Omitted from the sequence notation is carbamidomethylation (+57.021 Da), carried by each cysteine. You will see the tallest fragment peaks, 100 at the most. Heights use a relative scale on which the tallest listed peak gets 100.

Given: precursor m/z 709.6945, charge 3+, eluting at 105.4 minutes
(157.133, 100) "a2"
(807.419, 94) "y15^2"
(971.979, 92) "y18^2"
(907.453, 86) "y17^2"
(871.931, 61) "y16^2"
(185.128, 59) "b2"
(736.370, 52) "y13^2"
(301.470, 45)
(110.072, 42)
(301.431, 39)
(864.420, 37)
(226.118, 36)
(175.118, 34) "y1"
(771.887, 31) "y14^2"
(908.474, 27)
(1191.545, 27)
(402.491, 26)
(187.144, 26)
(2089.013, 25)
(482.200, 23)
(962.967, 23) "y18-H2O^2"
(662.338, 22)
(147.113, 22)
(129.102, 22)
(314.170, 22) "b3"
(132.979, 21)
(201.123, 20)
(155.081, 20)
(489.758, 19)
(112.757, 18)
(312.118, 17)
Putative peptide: ALEAEAAGLREQLEEEAAAR, probability 90%
PTMs: none | Elemental formula: C88H147N27O34 | Monoisotopic mass: 2126.0604 Da | Error: +0.6 ppm | Bonds covered: 7 of 19 | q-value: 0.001 | Precursor neutral mass: 2126.062 Da | Stretches of unproven order: A1-L2, G8-A19

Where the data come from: Taxon: Sus scrofa domesticus. The sample was digested using trypsin. The instrument in this experiment was Q Exactive HF; ions were fragmented by HCD.